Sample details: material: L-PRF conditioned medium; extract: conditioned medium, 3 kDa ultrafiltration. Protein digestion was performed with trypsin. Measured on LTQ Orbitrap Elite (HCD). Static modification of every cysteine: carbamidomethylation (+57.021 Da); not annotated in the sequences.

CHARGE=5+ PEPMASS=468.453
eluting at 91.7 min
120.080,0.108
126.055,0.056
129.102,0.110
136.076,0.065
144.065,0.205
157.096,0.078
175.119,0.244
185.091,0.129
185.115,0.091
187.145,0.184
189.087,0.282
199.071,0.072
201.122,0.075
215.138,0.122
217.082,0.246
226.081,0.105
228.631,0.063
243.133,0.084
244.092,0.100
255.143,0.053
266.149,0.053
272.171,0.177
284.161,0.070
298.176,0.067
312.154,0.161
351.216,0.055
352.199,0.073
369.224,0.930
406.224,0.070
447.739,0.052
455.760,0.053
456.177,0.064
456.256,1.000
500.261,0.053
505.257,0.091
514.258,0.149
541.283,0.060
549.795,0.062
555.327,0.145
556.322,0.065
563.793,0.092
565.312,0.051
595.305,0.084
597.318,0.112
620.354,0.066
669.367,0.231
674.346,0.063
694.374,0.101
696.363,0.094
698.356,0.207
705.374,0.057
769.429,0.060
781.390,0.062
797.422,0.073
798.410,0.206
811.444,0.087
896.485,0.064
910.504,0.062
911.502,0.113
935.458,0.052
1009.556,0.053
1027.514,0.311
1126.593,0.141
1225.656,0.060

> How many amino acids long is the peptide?
It contains 22 residues.

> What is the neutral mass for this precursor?
From (m/z − 1.00728) × 5 we get 2337.229 Da.

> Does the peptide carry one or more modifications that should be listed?
No, nothing to report.

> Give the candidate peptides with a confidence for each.
DTLTSRPAQGVVTTLENVSPPR
P(correct): 99%

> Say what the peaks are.
456.256 -> y(4); 369.224 -> y(3); 1027.514 -> b(10); 189.087 -> a(2); 217.082 -> b(2); 175.119 -> y(1); 669.367 -> y(6); 798.410 -> y(7); 187.145 -> int TL-CO; 272.171 -> y(2); 312.154 -> b(3)-H2O; 514.258 -> b(10)^2+; 555.327 -> y(5); 1126.593 -> b(11); 185.091 -> int SP; 215.138 -> int TL; 911.502 -> y(8); 129.102 -> int GV-CO; 226.081 -> int EN-H2O; 244.092 -> int EN; 563.793 -> b(11)^2+; 185.115 -> y(3)^2+; 505.257 -> b(10)-H2O^2+; 243.133 -> int LE; 157.096 -> int GV; 201.122 -> int VT; 352.199 -> y(3)-NH3; 199.071 -> b(2)-H2O; 284.161 -> int VSP; 228.631 -> y(4)^2+; 674.346 -> b(6); 781.390 -> y(7)-NH3; 1225.656 -> b(12); 705.374 -> b(14)-H2O^2+; 351.216 -> y(3)-H2O; 255.143 -> y(2)-NH3; 266.149 -> int VSP-H2O; 447.739 -> y(8)-NH3^2+